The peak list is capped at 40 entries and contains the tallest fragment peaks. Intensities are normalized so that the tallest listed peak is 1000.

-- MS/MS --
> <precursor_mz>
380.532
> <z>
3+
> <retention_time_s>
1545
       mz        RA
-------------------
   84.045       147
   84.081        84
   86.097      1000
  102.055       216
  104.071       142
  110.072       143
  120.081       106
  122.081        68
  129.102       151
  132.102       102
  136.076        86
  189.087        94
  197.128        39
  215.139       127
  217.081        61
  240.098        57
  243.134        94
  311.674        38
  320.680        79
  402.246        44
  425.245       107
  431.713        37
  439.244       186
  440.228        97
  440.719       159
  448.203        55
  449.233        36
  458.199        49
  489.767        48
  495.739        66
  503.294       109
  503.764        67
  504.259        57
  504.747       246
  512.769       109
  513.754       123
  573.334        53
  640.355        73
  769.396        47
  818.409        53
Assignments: 84.045 Imm-E-H2O, 86.097 Imm-L/I, 102.055 Imm-E, 110.072 Imm-H, 132.102 y1, 215.139 a2, 243.134 b2, 311.674 y5-H2O 2+, 320.680 y5 2+, 402.246 y3, 440.228 y7-H2O 2+, 440.719 y7-NH3 2+, 449.233 y7 2+, 495.739 b8-H2O 2+, 503.294 y4, 504.747 b8 2+, 513.754 y8 2+, 640.355 y5, 769.396 y6
Likeliest peptide: LEQEHTNRL
Estimated probability: 0.99
Other candidates: nothing close
Modifications: none | Chemical formula: C47H78N16O17 | Explained intensity: 63% | Bonds covered: 7 of 8 | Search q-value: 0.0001 | Order not fixed by the main ion series: N7-R8

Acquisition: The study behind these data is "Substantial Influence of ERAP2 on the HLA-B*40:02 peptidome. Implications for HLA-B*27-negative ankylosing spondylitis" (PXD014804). Taxon: Homo sapiens. Prep note: protease digestion skipped. How were the spectra acquired? On Q Exactive, using HCD.